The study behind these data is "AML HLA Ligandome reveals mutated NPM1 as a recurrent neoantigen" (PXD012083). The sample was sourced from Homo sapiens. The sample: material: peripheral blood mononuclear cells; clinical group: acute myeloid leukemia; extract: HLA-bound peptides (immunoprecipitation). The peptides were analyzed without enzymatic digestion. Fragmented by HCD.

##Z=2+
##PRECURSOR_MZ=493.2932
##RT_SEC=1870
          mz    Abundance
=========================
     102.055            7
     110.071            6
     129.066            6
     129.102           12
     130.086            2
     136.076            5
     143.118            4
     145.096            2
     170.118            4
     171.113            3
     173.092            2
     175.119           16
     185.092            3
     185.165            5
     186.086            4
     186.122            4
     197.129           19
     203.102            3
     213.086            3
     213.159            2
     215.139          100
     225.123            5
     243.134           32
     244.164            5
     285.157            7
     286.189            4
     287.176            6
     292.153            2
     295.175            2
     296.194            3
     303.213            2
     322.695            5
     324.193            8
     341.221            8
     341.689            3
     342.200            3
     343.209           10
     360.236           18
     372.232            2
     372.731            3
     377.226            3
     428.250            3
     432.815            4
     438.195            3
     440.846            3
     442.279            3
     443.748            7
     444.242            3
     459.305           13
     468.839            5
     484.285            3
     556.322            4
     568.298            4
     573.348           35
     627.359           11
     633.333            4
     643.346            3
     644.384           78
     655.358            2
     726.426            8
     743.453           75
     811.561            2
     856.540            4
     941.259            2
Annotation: 102.055 a1; 143.118 internal VA-28; 171.113 internal VA; 175.119 y1; 185.165 internal IV-28; 186.086 internal AN; 186.122 internal GK; 213.159 internal IV; 215.139 a2; 225.123 b2-18; 243.134 b2; 285.157 internal VAN; 286.189 y2-17; 287.176 y5^2; 303.213 y2; 322.695 y6^2; 324.193 b3-18; 342.200 b3; 343.209 y3-17; 360.236 y3; 372.232 y7^2; 442.279 y4-17; 459.305 y4; 484.285 parent-18^2; 556.322 y5-17; 573.348 y5; 627.359 y6-17; 644.384 y6; 726.426 y7-17; 743.453 y7; 856.540 y8
Proposed peptides:
#1 EIVANVGKR - almost certain
Bond coverage: 8 of 8
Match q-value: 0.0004
Protein: Leucine-rich repeat flightless-interacting protein 1 (LRRFIP1, Q32MZ4)